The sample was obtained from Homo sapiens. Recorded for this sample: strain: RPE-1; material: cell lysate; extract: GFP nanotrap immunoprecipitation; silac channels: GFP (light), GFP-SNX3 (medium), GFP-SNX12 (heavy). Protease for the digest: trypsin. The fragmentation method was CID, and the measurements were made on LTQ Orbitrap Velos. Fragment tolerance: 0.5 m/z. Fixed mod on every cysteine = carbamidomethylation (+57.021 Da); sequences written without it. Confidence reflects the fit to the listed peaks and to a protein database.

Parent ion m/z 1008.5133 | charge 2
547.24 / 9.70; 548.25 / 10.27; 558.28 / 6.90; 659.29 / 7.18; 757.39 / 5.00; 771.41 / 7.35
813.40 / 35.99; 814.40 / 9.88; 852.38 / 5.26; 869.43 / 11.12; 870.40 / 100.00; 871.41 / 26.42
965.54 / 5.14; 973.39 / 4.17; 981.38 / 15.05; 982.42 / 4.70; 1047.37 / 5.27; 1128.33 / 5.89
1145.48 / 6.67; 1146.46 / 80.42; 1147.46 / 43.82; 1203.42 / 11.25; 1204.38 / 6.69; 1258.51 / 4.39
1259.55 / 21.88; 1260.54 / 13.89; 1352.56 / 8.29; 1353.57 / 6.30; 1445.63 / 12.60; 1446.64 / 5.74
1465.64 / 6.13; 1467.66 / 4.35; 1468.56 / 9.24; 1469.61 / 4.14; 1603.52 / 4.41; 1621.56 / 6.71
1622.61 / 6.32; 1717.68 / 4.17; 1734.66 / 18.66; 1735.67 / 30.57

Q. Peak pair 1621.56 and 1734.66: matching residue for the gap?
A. The distance between the peaks is 113.10, which fits the residue mass of leucine or isoleucine (L/I), 113.08.

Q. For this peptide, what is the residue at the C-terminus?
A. That is arginine (R).

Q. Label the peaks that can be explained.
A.
y4 558.28
y5 659.29
y7 813.40
y8 870.40
y10 1146.46
y11 1259.55
y12 1445.63
b7 757.39
b11 1203.42
b15 1621.56
b16 1734.66
y9-H2O 981.38
b15-H2O 1603.52
b16-NH3 1717.68
y7 13C 814.40
y8 13C 871.41
y10 13C 1147.46
b11 13C 1204.38
y11 13C 1260.54
y12 13C 1446.64
b15 13C 1622.61

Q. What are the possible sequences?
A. VVAGDEWLFEGPGTYIPR[Label:13C(6)15N(4)]
Estimated confidence: 99%